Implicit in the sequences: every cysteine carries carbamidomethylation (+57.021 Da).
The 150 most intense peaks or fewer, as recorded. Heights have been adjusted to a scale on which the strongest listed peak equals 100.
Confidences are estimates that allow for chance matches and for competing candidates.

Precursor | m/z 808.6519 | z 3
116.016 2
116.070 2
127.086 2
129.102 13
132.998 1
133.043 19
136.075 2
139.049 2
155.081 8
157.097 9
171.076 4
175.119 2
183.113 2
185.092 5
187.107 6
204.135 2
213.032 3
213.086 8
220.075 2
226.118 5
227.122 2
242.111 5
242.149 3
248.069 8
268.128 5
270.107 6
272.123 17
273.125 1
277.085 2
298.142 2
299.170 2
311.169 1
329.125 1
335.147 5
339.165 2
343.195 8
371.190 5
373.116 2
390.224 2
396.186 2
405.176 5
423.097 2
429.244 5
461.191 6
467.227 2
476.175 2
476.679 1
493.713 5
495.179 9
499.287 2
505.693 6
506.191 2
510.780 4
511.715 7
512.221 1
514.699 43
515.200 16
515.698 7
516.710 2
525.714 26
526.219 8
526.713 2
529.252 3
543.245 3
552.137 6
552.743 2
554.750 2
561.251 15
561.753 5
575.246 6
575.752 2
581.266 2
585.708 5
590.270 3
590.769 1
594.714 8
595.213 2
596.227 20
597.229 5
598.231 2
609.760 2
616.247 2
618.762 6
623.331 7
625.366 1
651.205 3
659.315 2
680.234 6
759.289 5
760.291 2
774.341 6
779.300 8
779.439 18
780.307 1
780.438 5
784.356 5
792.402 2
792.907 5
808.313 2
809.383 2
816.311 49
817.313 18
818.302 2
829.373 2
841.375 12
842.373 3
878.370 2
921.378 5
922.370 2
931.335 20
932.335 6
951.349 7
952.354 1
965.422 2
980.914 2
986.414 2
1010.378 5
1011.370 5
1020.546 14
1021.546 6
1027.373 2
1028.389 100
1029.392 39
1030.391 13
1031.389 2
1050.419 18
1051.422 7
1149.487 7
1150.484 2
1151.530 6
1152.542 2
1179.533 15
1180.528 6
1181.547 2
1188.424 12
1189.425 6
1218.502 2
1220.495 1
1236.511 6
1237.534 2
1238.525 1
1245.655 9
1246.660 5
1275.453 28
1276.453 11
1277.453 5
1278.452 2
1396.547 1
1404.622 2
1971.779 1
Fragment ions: 129.102 -> a2, 133.043 -> immonium C(cam), 136.075 -> immonium Y, 157.097 -> b2, 175.119 -> y1, 185.092 -> int PD-CO, 187.107 -> int VS, 213.086 -> int PD, 220.075 -> int SC-CO, 248.069 -> int SC, 270.107 -> int PDG, 272.123 -> b3, 273.125 -> b3 13C, 277.085 -> int M(ox)E, 335.147 -> y2, 343.195 -> a4, 371.190 -> b4, 373.116 -> int CPD, 423.097 -> int CDM(ox), 461.191 -> b8++, 495.179 -> y3, 499.287 -> b5, 505.693 -> y8-H2O++, 506.191 -> y8-H2O++ 13C, 514.699 -> y8++, 515.200 -> y8++ 13C, 515.698 -> y8++ 13C2, 516.710 -> b9-H2O++, 525.714 -> b9++, 526.219 -> b9++ 13C, 552.137 -> int CDM(ox)E, 575.246 -> b10++, 575.752 -> b10++ 13C, 585.708 -> y9-H2O++, 594.714 -> y9++, 595.213 -> y9++ 13C, 596.227 -> y4, 597.229 -> y4 13C, 598.231 -> y4 13C2, 609.760 -> b11-H2O++, 618.762 -> b11++, 659.315 -> b6, 759.289 -> y5, 760.291 -> y5 13C, 774.341 -> b7, 816.311 -> y6, 817.313 -> y6 13C, 921.378 -> b8, 931.335 -> y7, 932.335 -> y7 13C, 1010.378 -> y8-H2O, 1027.373 -> y16++, 1028.389 -> y8, 1029.392 -> y8 13C, 1030.391 -> y8 13C2, 1031.389 -> y8 13C3, 1050.419 -> b9, 1051.422 -> b9 13C, 1149.487 -> b10, 1150.484 -> b10 13C, 1188.424 -> y9, 1189.425 -> y9 13C, 1218.502 -> b11-H2O, 1236.511 -> b11, 1275.453 -> y10, 1276.453 -> y10 13C, 1277.453 -> y10 13C2, 1278.452 -> y10 13C3, 1396.547 -> b12
Suggested sequence: VGDVKCDM(ox)EVSCPDGYTCCR - 99%
Mods: oxidation on M8 | Elemental formula: C94H150N28O37S5 | Precursor mass error: +0.8 ppm | Bond coverage: 18 of 19 | Organism: Homo sapiens | Precursor neutral mass: 2422.934 Da | Residues the ladder does not order: V1-G2

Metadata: Taxon: Homo sapiens. Experimental condition: material: urine; clinical group: healthy; extract: protein fraction (ultrafiltration retentate, digested); fraction: fraction 6; method: LC-MS/MS, Q Exactive. For these spectra the fragmentation method was HCD.